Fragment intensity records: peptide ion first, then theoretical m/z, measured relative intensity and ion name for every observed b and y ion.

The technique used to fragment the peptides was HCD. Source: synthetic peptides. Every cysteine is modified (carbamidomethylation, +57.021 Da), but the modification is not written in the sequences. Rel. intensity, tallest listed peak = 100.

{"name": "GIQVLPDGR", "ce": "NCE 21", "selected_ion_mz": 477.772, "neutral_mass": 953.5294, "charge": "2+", "peakList": [[171.113,19,"b2"],[175.119,1,"y1"],[222.614,7,"y4++"],[232.140,12,"y2"],[279.156,2,"y5++"],[299.171,56,"b3"],[347.167,2,"y3"],[392.719,55,"y7++"],[398.240,39,"b4"],[444.220,100,"y4"],[449.261,1,"y8++"],[511.324,23,"b5"],[557.304,56,"y5"],[608.377,1,"b6"],[656.373,64,"y6"],[784.431,20,"y7"]]}

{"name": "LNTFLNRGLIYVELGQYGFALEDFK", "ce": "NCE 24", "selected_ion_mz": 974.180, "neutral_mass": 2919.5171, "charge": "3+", "peakList": [[294.181,23,"y2"],[409.208,26,"y3"],[538.251,27,"y4"],[571.838,29,"b10++"],[653.369,41,"b11++"],[702.904,19,"b12++"],[722.372,31,"y6"],[767.425,62,"b13++"],[869.440,28,"y7"],[926.462,98,"y8"],[946.477,49,"y16++"],[998.039,21,"b17++"],[1029.584,23,"b9"],[1089.525,69,"y9"],[1142.668,51,"b10"],[1217.584,21,"y10"],[1274.605,100,"y11"],[1387.689,28,"y12"],[1404.800,25,"b12"],[1516.732,23,"y13"]]}

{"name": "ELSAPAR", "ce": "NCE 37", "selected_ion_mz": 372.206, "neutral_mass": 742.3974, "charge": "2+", "peakList": [[175.119,79,"y1"],[243.134,3,"b2"],[246.156,16,"y2"],[343.209,97,"y3"],[414.246,25,"y4"],[501.278,100,"y5"],[614.362,3,"y6"]]}

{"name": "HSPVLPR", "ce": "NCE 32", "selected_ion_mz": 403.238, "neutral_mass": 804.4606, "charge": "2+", "peakList": [[175.119,32,"y1"],[225.098,57,"b2"],[272.172,13,"y2"],[291.192,6,"y5++"],[385.256,5,"y3"],[484.324,7,"y4"],[581.377,100,"y5"],[668.409,32,"y6"]]}

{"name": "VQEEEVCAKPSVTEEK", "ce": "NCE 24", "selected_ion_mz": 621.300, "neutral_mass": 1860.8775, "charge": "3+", "peakList": [[147.113,5,"y1"],[228.134,28,"b2"],[276.155,3,"y2"],[357.177,3,"b3"],[395.203,2,"y7++"],[459.251,1,"y8++"],[537.250,1,"b9++"],[574.784,9,"y10++"],[624.319,7,"y11++"],[688.840,7,"y12++"],[753.361,19,"y13++"],[789.399,9,"y7"],[817.883,100,"y14++"],[881.912,10,"y15++"]]}